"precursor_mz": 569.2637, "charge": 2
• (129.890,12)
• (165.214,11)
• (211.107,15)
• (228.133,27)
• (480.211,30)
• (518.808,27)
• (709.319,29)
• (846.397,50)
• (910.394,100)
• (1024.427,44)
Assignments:
480.211 → y4+
709.319 → y6+ +TQ
910.394 → y8+ +SN
1024.427 → y9+ +N
228.133 → b2+ +LN
846.397 → y8-CH4SO+
211.107 → b2-NH3+
Possible peptides:
  LNSNTQGEM(ox)K (prob. 0.90)
Elemental formula: C44H76N14O19S; Mass error: -0.3 ppm; Intensity explained: 85%; Bond coverage: 4 of 9; From protein: Urokinase-type plasminogen activator (PLAU, P00749); Taxon: Homo sapiens; Order not fixed by the main ion series: S3-N4, T5-Q6, G7-K10

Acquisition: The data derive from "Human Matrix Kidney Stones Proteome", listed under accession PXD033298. The sample was sourced from Homo sapiens. Proteomic characterisation of human kidney matrix stones to describe their protein composition. Three stones from patients with nephrolithiasis were each analysed in up to three technical replicate LC-MS/MS runs, without a comparison group. The sample was digested using trypsin. MS instrument: Orbitrap Fusion.